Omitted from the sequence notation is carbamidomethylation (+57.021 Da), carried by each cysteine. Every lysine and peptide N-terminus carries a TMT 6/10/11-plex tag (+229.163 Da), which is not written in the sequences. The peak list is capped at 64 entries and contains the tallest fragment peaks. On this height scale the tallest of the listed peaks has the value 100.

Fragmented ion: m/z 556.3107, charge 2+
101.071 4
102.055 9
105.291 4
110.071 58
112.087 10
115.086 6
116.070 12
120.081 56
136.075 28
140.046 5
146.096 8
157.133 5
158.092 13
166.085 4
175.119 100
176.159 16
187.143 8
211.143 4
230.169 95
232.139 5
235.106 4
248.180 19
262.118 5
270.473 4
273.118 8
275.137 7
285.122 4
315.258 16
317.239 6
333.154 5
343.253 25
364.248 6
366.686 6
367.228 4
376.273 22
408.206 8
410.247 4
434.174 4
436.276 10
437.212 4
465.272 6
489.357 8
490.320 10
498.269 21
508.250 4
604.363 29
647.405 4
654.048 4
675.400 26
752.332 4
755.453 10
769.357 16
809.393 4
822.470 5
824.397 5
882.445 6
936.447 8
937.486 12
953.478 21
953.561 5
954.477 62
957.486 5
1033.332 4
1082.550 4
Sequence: LFNAFDR
Estimated confidence: 99%
Elemental formula: C49[13C]4H79N12[15N]O13
Protein match: Dystroglycan 1 (NEMVEDRAFT_v1g244701, A7SEJ5)
Position in protein: 1429-1435
Interpreted peaks:
101.071 4 n/a
102.055 9 n/a
105.291 4 n/a
110.071 58 n/a
112.087 10 R-NH3 immonium
115.086 6 n/a
116.070 12 n/a
120.081 56 F immonium
136.075 28 n/a
140.046 5 n/a
146.096 8 n/a
157.133 5 n/a
158.092 13 y(1)-NH3
166.085 4 n/a
175.119 100 y(1)
176.159 16 n/a
187.143 8 n/a
211.143 4 n/a
230.169 95 intact tag
232.139 5 n/a
235.106 4 n/a
248.180 19 n/a
262.118 5 n/a
270.473 4 n/a
273.118 8 y(2)-NH3
275.137 7 n/a
285.122 4 n/a
315.258 16 a(1)
317.239 6 n/a
333.154 5 FNA internal
343.253 25 b(1)
364.248 6 n/a
366.686 6 n/a
367.228 4 n/a
376.273 22 n/a
408.206 8 n/a
410.247 4 n/a
434.174 4 n/a
436.276 10 n/a
437.212 4 y(3)
465.272 6 n/a
489.357 8 n/a
490.320 10 b(2)
498.269 21 n/a
508.250 4 y(4)
604.363 29 b(3)
647.405 4 a(4)
654.048 4 n/a
675.400 26 b(4)
752.332 4 y(6)-NH3
755.453 10 n/a
769.357 16 y(6)
809.393 4 n/a
822.470 5 b(5)
824.397 5 n/a
882.445 6 n/a
936.447 8 n/a
937.486 12 b(6)
953.478 21 n/a
953.561 5 n/a
954.477 62 n/a
957.486 5 n/a
1033.332 4 n/a
1082.550 4 n/a

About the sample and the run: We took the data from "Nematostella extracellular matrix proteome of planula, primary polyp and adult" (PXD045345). The biological material was derived from Nematostella vectensis. Sample details: material: decellularized mesoglea (extracellular matrix). Proteolytic enzyme: trypsin. Spectra were acquired on Q Exactive.